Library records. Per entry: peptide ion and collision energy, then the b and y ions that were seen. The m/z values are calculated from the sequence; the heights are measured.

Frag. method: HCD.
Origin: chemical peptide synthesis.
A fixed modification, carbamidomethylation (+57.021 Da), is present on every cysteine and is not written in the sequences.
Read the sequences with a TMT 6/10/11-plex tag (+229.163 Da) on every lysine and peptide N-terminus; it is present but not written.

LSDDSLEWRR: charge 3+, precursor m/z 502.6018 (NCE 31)
```text
175.1190 = 26 <y1>
259.1533 = 30 <y3(2+)>
323.6746 = 3 <y4(2+)>
343.2543 = 5 <b1>
380.2166 = 3 <y5(2+)>
423.7327 = 100 <y6(2+)>
430.2863 = 2 <b2>
481.2462 = 30 <y7(2+)>
517.2994 = 4 <y3>
545.3132 = 27 <b3>
582.2756 = 4 <y9(2+)>
646.3420 = 4 <y4>
660.3402 = 58 <b4>
666.3433 = 16 <b9(2+)>
747.3722 = 27 <b5>
846.4581 = 2 <y6>
860.4563 = 8 <b6>
961.4850 = 2 <y7>
989.4989 = 12 <b7>
1175.5781 = 1 <b8>
```

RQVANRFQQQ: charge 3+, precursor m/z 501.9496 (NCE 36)
```text
147.0764 = 81 <y1>
193.6393 = 42 <b1(2+)>
257.6686 = 35 <b2(2+)>
275.1350 = 9 <y2>
307.2028 = 16 <b3(2+)>
342.7213 = 14 <b4(2+)>
386.2713 = 26 <b1>
399.7428 = 26 <b5(2+)>
477.7934 = 40 <b6(2+)>
551.3276 = 84 <b7(2+)>
615.3569 = 100 <b8(2+)>
679.3862 = 49 <b9(2+)>
706.3631 = 9 <y5>
798.4783 = 7 <b5>
820.4060 = 19 <y6>
891.4431 = 19 <y7>
990.5115 = 12 <y8>
1118.5702 = 9 <y9>
```

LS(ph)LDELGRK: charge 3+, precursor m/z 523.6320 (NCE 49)
```text
295.2028 = 9 <y3(2+)>
343.2543 = 48 <b1>
351.7448 = 43 <y4(2+)>
376.2757 = 100 <y1>
416.2661 = 72 <y5(2+)>
473.7796 = 6 <y6(2+)>
589.3983 = 5 <y3>
738.3636 = 4 <b4>
831.5250 = 3 <y5>
946.5519 = 5 <y6>
```

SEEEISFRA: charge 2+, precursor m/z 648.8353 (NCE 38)
```text
246.1561 = 11 <y2>
317.2022 = 22 <b1>
393.2245 = 10 <y3>
446.2448 = 27 <b2>
480.2565 = 11 <y4>
575.2874 = 38 <b3>
593.3406 = 37 <y5>
604.3115 = 42 <b8(2+)>
704.3300 = 100 <b4>
722.3832 = 17 <y6>
817.4141 = 34 <b5>
851.4258 = 13 <y7>
904.4461 = 33 <b6>
980.4683 = 9 <y8>
1051.5145 = 7 <b7>
```

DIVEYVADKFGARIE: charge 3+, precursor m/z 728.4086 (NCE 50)
```text
148.0604 = 3 <y1>
261.1445 = 4 <y2>
345.1971 = 100 <b1>
417.2456 = 2 <y3>
458.2812 = 42 <b2>
488.2827 = 2 <y4>
525.3189 = 3 <y7(2+)>
545.3042 = 6 <y5>
557.3496 = 31 <b3>
686.3922 = 41 <b4>
692.3726 = 4 <y6>
849.4556 = 10 <b5>
948.5240 = 3 <b6>
1049.6305 = 4 <y7>
1134.5880 = 2 <b8>
1235.6946 = 1 <y9>
```

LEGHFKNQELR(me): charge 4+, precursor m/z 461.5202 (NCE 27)
```text
189.1346 = 9 <y1>
302.2187 = 26 <y2>
333.6923 = 61 <b4(2+)>
343.2543 = 3 <b1>
390.9060 = 29 <b6(3+)>
393.2345 = 10 <y7(3+)>
407.2265 = 13 <b5(2+)>
428.9203 = 20 <b7(3+)>
431.2613 = 13 <y3>
438.9208 = 8 <y8(3+)>
457.9280 = 38 <y9(3+)>
471.6065 = 16 <b8(3+)>
472.2969 = 35 <b2>
500.9422 = 2 <y10(3+)>
514.6207 = 30 <b9(3+)>
515.8140 = 64 <y6(2+)>
529.3184 = 40 <b3>
552.3154 = 2 <b10(3+)>
559.3198 = 10 <y4>
585.8554 = 3 <b6(2+)>
589.3481 = 100 <y7(2+)>
642.8769 = 1 <b7(2+)>
657.8776 = 2 <y8(2+)>
666.3773 = 19 <b4>
673.3628 = 19 <y5>
```

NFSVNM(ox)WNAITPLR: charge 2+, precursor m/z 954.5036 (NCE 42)
```text
175.1190 = 65 <y1>
288.2030 = 2 <y2>
344.2131 = 100 <b1>
385.2558 = 46 <y3>
486.3035 = 14 <y4>
491.2816 = 43 <b2>
578.3136 = 66 <b3>
599.3875 = 5 <y5>
670.4246 = 9 <y6>
677.3820 = 30 <b4>
784.4676 = 7 <y7>
791.4249 = 37 <b5>
938.4603 = 3 <b6>
970.5469 = 8 <y8>
```

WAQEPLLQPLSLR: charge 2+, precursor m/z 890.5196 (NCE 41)
```text
175.1190 = 64 <y1>
288.2030 = 11 <y2>
357.2189 = 2 <y6(2+)>
375.2350 = 12 <y3>
416.2495 = 93 <b1>
470.3029 = 1 <y8(2+)>
487.2866 = 66 <b2>
585.3719 = 48 <y5>
615.3452 = 71 <b3>
713.4304 = 13 <y6>
744.3878 = 100 <b4>
826.5145 = 12 <y7>
841.4406 = 17 <b5>
939.5986 = 5 <y8>
954.5247 = 43 <b6>
1036.6514 = 100 <y9>
1067.6086 = 20 <b7>
1165.6940 = 15 <y10>
1195.6672 = 10 <b8>
1293.7526 = 13 <y11>
1364.7897 = 32 <y12>
1605.9202 = 6 <b12>
```

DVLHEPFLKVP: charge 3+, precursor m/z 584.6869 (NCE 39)
```text
116.0706 = 4 <y1>
215.1390 = 2 <y2>
345.1971 = 11 <b1>
347.7079 = 38 <b4(2+)>
412.2292 = 26 <b5(2+)>
444.2656 = 30 <b2>
460.7556 = 14 <b6(2+)>
534.2898 = 5 <b7(2+)>
557.3496 = 100 <b3>
572.3969 = 12 <y3>
685.4810 = 11 <y4>
694.4086 = 19 <b4>
823.4511 = 13 <b5>
832.5494 = 5 <y5>
929.6022 = 13 <y6>
```